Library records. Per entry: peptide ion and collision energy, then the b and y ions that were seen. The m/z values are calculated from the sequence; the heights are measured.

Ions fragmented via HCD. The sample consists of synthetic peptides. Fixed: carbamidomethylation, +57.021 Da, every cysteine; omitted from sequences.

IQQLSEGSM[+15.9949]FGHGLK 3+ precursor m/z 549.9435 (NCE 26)
147.113 6 y1
242.150 70 b2
317.218 9 y3
329.687 1 y6 2+
370.208 17 b3
403.205 2 y7 2+
446.721 3 y8 2+
454.277 4 y4
475.232 14 y9 2+
483.293 4 b4
511.299 10 y5
539.753 10 y10 2+
583.269 45 y11 2+
639.811 41 y12 2+
658.367 12 y6
703.840 100 y13 2+
751.359 3 b14 2+
767.870 26 y14 2+
805.403 5 y7
892.435 3 y8
949.456 12 y9
1078.499 5 y10
1165.531 16 y11
1278.615 1 y12

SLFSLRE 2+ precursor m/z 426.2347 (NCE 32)
201.123 14 b2
304.162 2 y2
417.246 7 y3
504.278 41 y4
651.346 100 y5

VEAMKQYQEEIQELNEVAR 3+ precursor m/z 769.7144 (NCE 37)
175.119 61 y1
229.118 78 b2
246.156 19 y2
300.155 53 b3
345.224 33 y3
474.267 19 y4
588.310 45 y5
618.782 10 b10 2+
687.349 19 b6
701.394 69 y6
830.437 78 y7
850.413 14 b7
958.495 100 y8
1071.579 37 y9
1200.622 15 y10

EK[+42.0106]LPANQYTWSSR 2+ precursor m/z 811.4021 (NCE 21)
175.119 1 y1
262.151 3 y2
300.155 24 b2
349.183 8 y3
413.239 40 b3
535.262 6 y4
581.329 2 b5
605.286 48 y10 2+
636.310 7 y5
661.828 19 y11 2+
695.372 1 b6
799.373 8 y6
823.431 2 b7
927.432 5 y7
986.494 1 b8
1041.475 8 y8
1112.512 3 y9
1209.565 100 y10
1273.621 2 b10
1322.649 14 y11

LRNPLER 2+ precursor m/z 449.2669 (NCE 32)
175.119 100 y1
241.148 2 b4 2+
270.192 25 b2
304.162 8 y2
362.211 3 b6 2+
384.235 33 b3
392.725 11 y6 2+
417.246 3 y3
481.288 2 b4
514.298 56 y4
594.372 29 b5
628.341 80 y5
723.415 67 b6